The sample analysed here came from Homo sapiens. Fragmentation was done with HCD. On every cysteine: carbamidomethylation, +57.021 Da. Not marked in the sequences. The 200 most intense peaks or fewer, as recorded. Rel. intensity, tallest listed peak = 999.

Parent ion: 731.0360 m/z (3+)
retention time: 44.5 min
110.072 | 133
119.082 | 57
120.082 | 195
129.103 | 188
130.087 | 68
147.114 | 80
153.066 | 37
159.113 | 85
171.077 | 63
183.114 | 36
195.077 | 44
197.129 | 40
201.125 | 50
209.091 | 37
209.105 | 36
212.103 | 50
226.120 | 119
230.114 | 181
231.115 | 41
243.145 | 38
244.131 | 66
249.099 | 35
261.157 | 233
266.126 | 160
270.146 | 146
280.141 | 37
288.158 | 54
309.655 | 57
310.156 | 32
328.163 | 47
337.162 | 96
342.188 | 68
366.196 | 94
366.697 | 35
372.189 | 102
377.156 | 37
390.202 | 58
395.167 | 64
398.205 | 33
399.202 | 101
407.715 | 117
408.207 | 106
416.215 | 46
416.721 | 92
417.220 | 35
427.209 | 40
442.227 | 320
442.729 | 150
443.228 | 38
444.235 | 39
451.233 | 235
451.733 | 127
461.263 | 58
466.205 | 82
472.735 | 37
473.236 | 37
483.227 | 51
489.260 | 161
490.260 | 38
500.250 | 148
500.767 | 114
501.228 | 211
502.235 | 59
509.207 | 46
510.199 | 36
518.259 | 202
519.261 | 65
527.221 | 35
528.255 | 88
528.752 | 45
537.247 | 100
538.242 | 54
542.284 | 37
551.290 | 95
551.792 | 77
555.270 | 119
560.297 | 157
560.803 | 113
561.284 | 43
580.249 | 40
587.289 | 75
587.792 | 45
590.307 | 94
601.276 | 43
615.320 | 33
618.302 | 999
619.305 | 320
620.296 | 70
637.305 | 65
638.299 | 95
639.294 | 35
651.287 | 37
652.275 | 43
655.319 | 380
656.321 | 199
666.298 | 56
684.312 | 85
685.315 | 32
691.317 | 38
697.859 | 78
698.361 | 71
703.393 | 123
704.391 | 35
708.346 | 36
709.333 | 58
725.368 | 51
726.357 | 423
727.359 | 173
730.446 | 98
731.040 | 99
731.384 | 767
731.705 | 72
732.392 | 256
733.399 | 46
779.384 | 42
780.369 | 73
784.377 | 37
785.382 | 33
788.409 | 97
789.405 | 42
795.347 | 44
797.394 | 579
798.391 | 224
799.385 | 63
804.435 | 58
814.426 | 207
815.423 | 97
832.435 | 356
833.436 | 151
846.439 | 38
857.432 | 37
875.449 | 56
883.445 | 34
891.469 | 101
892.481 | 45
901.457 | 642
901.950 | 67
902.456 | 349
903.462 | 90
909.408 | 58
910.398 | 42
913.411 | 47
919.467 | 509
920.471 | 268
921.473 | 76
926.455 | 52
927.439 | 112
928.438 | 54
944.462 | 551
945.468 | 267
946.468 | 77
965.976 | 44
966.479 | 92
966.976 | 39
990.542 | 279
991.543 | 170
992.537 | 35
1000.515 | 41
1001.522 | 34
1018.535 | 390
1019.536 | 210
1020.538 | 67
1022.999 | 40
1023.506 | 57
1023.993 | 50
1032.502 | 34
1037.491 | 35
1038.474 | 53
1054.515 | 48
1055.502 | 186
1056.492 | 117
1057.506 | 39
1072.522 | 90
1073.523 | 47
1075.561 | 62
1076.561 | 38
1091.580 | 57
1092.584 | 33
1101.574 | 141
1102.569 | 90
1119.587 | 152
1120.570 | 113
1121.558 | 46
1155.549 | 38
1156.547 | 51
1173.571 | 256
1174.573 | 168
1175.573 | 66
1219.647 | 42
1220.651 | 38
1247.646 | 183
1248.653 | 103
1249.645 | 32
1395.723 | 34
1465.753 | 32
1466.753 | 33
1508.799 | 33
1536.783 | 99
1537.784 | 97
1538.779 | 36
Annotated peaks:
147.114,y1 +K
261.157,y2 +N
390.202,y3 +E
518.259,y4 +Q
655.319,y5 +H
328.163,y5^2
726.357,y6 +A
797.394,y7 +A
399.202,y7^2
944.462,y8 +F
472.735,y8^2
1072.522,y9 +Q
1173.571,y10 +T
587.289,y10^2
342.188,b3 +RAN
489.260,b4 +F
618.302,b5 +E
309.655,b5^2
366.196,b6^2 +L
832.435,b7 +T
416.721,b7^2
919.467,b8 +S
1018.535,b9 +V
1119.587,b10 +T
560.297,b10^2
1247.646,b11 +Q
697.859,b12^2 +F
1465.753,b13 +A
1536.783,b14 +A
901.457,b16^2 +HQ
965.976,b17^2 +E
1022.999,b18^2 +N
129.103,y1-18
130.087,y1-17
243.145,y2-18
244.131,y2-17
372.189,y3-18
500.250,y4-18
501.228,y4-17
637.305,y5-18
708.346,y6-18
709.333,y6-17
779.384,y7-18
780.369,y7-17
926.455,y8-18
927.439,y8-17
1054.515,y9-18
1055.502,y9-17
528.255,y9-17^2
1155.549,y10-18
1156.547,y10-17
601.276,b5-17
814.426,b7-18
407.715,b7-18^2
408.207,b7-17^2
451.233,b8-18^2
500.767,b9-18^2
1101.574,b10-18
551.290,b10-18^2
615.320,b11-18^2
461.263,a4
590.307,a5
804.435,a7
891.469,a8
990.542,a9
1219.647,a11
1508.799,a14
725.368,parent-17^3
731.040,parent^3
183.114,internal VT-18
201.125,internal VT
209.105,internal AH
212.103,internal TQ-18
230.114,internal TQ
266.126,internal HQ
270.146,internal TSV-18
280.141,internal AAH
288.158,internal TSV
337.162,internal AHQ
377.156,internal HQE-18
395.167,internal HQE
416.215,internal SVTQ
427.209,internal FAAH
466.205,internal AHQE
110.072,immonium H
120.082,immonium F
231.115,internal TQ M+1
310.156,b5^2 M+1
366.697,b6^2 M+1
417.220,b7^2 M+1
451.733,b8-18^2 M+1
473.236,y8^2 M+1
490.260,b4 M+1
502.235,y4-17 M+1
519.261,y4 M+1
528.752,y9-17^2 M+1
551.792,b10-18^2 M+1
560.803,b10^2 M+1
587.792,y10^2 M+1
619.305,b5 M+1
656.321,y5 M+1
698.361,b12^2 M+1
727.359,y6 M+1
798.391,y7 M+1
815.423,b7-18 M+1
833.436,b7 M+1
920.471,b8 M+1
921.473,b8 M+2
928.438,y8-17 M+1
945.468,y8 M+1
946.468,y8 M+2
966.479,b17^2 M+1
966.976,b17^2 M+2
991.543,a9 M+1
1019.536,b9 M+1
1020.538,b9 M+2
1023.506,b18^2 M+1
1073.523,y9 M+1
1102.569,b10-18 M+1
1174.573,y10 M+1
1175.573,y10 M+2
1220.651,a11 M+1
1248.653,b11 M+1
1466.753,b13 M+1
1537.784,b14 M+1
1538.779,b14 M+2
Best match: RANFELTSVTQFAAHQENK [0.99]
PTMs: none
Chemical formula: C95H147N29O31
Calculated mass: 2190.0818 Da
Precursor mass error: +2.0 ppm
Protein: DCC-interacting protein 13-beta (APPL2, Q8NEU8)
Protein positions: 555-573
Measured neutral mass: 2190.086 Da